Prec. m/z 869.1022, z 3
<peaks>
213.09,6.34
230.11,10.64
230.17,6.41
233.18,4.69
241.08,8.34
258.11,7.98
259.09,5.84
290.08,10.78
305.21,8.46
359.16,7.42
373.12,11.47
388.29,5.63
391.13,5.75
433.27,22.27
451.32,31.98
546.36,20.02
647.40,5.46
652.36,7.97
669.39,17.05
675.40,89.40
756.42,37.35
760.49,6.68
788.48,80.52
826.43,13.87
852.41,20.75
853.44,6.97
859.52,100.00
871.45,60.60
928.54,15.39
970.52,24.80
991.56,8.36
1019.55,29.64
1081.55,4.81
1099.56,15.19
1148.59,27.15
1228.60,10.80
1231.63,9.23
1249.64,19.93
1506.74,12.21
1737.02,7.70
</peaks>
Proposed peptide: (tmtpro)-QLELAC(cam)ETQEEVDSW(diox)K(tmtpro)
Estimated probability: 90%
Modifications: a TMTpro tag on the N-terminus, carbamidomethylation on C6, dioxidation on W15 and a TMTpro tag on K16 | Elemental formula: C99[13C]14H179N23[15N]4O40S | Theoretical neutral mass: 2604.2874 Da | Precursor mass error: -1.0 ppm | Bonds covered: 15 of 15 | Stretches of unproven order: none
Interpreted peaks:
230.11 → int. TQ
241.08 → int. EE-H2O
258.11 → int. QE
259.09 → int. EE
290.08 → int. C(cam)E
305.21 → whole tag
359.16 → int. ETQ
373.12 → int. C(cam)ET-H2O
391.13 → int. C(cam)ET
433.27 → b1
451.32 → y1
546.36 → b2
647.40 → a3
652.36 → y2-NH3
669.39 → y2
675.40 → b3
756.42 → y3
760.49 → a4
788.48 → b4
853.44 → y4-H2O
859.52 → b5
871.45 → y4
970.52 → y5
991.56 → a6
1019.55 → b6
1081.55 → y6-H2O
1099.56 → y6
1148.59 → b7
1228.60 → y7
1231.63 → b8-H2O
1249.64 → b8
1506.74 → b10

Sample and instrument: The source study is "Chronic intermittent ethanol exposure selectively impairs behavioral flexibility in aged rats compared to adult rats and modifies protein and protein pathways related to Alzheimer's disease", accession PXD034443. Taxon: Rattus norvegicus. Experimental condition: material: hippocampus; time: aged (70 weeks old at start); tmt mix: ethanol gavage and water gavage rats; fraction: 16. Protein digestion was performed with trypsin. The instrument was Q Exactive HF.